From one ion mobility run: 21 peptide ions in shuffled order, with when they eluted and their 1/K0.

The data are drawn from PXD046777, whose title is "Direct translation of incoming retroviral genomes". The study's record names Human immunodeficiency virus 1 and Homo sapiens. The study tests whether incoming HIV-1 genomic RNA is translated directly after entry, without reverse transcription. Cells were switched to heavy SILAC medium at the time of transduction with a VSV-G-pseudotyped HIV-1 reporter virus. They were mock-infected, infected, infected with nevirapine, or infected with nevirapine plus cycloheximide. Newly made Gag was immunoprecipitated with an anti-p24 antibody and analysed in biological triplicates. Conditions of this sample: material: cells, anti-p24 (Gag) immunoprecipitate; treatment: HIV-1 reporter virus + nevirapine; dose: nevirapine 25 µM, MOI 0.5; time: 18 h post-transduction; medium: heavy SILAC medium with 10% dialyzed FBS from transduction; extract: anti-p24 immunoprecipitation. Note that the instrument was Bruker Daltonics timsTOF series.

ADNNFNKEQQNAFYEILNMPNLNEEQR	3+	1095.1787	34.3	1.064
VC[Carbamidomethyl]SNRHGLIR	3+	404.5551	4.4	0.749
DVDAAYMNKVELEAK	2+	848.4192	19.5	1.132
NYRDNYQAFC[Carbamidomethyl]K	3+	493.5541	9.7	0.792
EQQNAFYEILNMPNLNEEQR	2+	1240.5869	36.4	1.292
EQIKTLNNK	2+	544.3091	4.8	0.859
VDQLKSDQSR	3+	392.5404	4.2	0.717
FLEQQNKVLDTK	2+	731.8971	12.6	1.046
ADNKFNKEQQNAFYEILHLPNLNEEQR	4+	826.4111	31.4	1.004
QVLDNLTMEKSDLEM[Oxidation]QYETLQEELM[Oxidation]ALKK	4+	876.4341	36.6	1.079
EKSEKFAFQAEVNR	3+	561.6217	11.7	0.801
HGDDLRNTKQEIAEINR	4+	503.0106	10.2	0.841
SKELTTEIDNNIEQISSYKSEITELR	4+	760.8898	31.3	1.009
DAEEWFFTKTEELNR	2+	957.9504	30.2	1.170
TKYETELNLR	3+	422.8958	12.3	0.774
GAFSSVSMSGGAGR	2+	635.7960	14.0	0.916
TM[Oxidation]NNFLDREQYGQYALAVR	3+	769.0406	24.2	0.963
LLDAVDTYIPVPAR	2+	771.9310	31.4	1.060
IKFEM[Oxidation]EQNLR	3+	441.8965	10.7	0.722
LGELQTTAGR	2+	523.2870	9.6	0.838
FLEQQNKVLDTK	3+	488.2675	12.6	0.781